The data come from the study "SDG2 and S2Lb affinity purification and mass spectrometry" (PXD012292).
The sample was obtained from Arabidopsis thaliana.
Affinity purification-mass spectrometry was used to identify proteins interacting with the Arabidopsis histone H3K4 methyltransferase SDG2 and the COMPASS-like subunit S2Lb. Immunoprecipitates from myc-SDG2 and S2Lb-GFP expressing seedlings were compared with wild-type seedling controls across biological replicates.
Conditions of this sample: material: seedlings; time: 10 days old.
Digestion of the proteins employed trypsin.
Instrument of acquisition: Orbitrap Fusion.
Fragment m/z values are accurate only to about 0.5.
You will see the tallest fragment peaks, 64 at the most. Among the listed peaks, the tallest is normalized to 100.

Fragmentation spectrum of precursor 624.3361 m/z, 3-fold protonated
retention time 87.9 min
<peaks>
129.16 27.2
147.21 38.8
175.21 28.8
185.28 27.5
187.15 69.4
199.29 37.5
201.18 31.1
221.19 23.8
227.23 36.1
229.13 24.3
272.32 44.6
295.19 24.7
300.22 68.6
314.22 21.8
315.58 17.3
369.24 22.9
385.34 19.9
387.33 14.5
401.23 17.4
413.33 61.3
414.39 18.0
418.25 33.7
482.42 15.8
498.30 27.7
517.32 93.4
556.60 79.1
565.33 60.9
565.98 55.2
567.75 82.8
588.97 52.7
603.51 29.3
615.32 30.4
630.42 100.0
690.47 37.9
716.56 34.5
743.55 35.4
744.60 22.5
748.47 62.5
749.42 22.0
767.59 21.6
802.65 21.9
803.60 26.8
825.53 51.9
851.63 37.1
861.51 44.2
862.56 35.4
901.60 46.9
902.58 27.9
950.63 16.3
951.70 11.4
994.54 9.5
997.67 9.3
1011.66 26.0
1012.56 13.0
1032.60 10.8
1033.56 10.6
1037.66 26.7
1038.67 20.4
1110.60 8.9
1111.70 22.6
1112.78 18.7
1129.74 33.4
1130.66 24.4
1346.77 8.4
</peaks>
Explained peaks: 175.21 y1 | 418.25 y3 | 517.32 y4 | 630.42 y5 | 743.55 y6 | 901.60 y8 | 1032.60 y9 | 1129.74 y10 | 187.15 b2 | 300.22 b3 | 413.33 b4 | 401.23 y3-17 | 1111.70 y10-18 | 1110.60 b11-18 | 272.32 a3 | 385.34 a4 | 414.39 b4 13C | 902.58 y8 13C | 1112.78 y10-18 13C | 1130.66 y10 13C
Putative IDs:
1. ADILISEPMGTLLVNER	very high, 99%
Molecular formula: C81H139N21O27S
Mass error: -0.3 ppm
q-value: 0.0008
Observed mass: 1869.986 Da
Stretches of unproven order: A1-D2, I5-E7, G10-T11, N15-E16